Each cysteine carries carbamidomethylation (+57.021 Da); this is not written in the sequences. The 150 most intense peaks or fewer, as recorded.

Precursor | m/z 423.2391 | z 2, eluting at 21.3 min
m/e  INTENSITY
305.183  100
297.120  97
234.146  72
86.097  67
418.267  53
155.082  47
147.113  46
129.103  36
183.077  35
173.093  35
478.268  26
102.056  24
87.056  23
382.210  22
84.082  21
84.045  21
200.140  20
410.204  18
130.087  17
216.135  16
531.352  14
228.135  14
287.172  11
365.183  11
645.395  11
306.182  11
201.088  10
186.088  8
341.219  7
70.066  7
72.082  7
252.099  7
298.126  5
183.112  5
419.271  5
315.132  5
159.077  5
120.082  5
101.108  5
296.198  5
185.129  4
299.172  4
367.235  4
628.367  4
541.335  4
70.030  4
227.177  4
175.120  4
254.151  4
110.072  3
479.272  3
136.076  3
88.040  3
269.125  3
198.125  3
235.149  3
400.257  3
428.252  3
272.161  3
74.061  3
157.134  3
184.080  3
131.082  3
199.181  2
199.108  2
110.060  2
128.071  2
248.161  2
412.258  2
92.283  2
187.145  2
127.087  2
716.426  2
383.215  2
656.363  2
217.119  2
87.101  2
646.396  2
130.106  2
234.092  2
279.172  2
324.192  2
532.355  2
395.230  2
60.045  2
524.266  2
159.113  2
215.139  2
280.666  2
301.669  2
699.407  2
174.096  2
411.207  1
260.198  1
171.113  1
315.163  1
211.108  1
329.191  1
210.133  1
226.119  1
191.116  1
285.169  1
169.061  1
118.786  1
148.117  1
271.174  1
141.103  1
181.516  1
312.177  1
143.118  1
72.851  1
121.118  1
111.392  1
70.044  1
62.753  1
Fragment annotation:
- 147.113: y1 +K
- 234.146: y2 +S
- 305.183: y3 +A
- 418.267: y4 +I
- 531.352: y5 +L
- 645.395: y6 +N
- 716.426: y7 +A
- 201.088: b2 +EA
- 315.132: b3 +N
- 129.103: y1-H2O
- 130.087: y1-NH3
- 216.135: y2-H2O
- 217.119: y2-NH3
- 287.172: y3-H2O
- 400.257: y4-H2O
- 628.367: y6-NH3
- 699.407: y7-NH3
- 183.077: b2-H2O
- 297.120: b3-H2O
- 410.204: b4-H2O
- 102.056: a1
- 173.093: a2
- 131.082: internal AS-CO
- 157.134: internal IA-CO
- 159.077: internal AS
- 185.129: internal IA
- 186.088: internal AN
- 199.181: internal LI-CO
- 200.140: internal NL-CO
- 227.177: internal LI
- 228.135: internal NL
- 254.151: internal IAS-H2O
- 272.161: internal IAS
- 299.172: internal ANL
- 341.219: internal NLI
- 412.258: internal ANLI
- 60.045: immonium S
- 84.045: immonium E-H2O
- 84.082: immonium K-NH3
- 86.097: immonium L/I
- 87.056: immonium N
- 101.108: immonium K
- 87.101: immonium L/I+i
- 130.106: y1-H2O+i
- 148.117: y1+i
- 174.096: a2+i
- 184.080: b2-H2O+i
- 235.149: y2+i
- 298.126: b3-H2O+i
- 411.207: b4-H2O+i
- 419.271: y4+i
- 532.355: y5+i
- 646.396: y6+i
Sequence: EANLIASK (secure, 99%)
Modified residues: none; Molecular formula: C36H64N10O13; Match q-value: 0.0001; From protein: COP9 signalosome complex subunit 5 (RRI1, Q4IJM4); Residues: 306-313; Organism: Gibberella zeae; Neutral mass: 844.464 Da

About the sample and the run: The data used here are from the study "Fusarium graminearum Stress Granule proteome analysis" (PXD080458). Species: Fusarium graminearum. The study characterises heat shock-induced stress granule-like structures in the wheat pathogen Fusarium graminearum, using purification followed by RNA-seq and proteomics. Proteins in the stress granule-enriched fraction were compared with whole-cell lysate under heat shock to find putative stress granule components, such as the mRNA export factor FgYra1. The sample: extract: stress granule-enriched fraction. Digested with trypsin. Run on Q Exactive.